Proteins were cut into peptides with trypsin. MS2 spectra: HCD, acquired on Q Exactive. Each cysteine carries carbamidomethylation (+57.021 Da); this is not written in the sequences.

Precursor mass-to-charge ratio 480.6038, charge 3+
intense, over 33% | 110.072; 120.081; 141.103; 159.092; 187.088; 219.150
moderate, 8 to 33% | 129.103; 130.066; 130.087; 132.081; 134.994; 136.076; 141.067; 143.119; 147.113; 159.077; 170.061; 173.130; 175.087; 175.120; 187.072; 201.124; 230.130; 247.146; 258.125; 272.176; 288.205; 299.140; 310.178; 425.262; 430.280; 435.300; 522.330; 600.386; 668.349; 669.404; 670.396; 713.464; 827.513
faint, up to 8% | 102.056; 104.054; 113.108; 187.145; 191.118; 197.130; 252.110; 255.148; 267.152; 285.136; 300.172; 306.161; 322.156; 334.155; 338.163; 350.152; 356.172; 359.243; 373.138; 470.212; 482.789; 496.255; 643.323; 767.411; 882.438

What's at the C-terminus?
Arginine, symbol R.

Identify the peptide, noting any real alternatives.
AWAFHNLGIAALR
How sure: 99%

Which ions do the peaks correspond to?
imm(H) 110.072
imm(F) 120.081
imm(W) 159.092
y1+ 175.120
a2+ 230.130
b2+ 258.125
y2+ 288.205
int AFH 356.172
y3+ 359.243
y4+ 430.280
y9++ 482.789
y6+ 600.386
y7+ 713.464
y8+ 827.513

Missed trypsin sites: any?
Count: 0.

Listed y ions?
y1, y2, y3, y4, y6, y7, y8 and y9.

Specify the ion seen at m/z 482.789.
The signal at m/z 482.789 is annotated y9++: the last 9 residues (HNLGIAALR), charge 2+.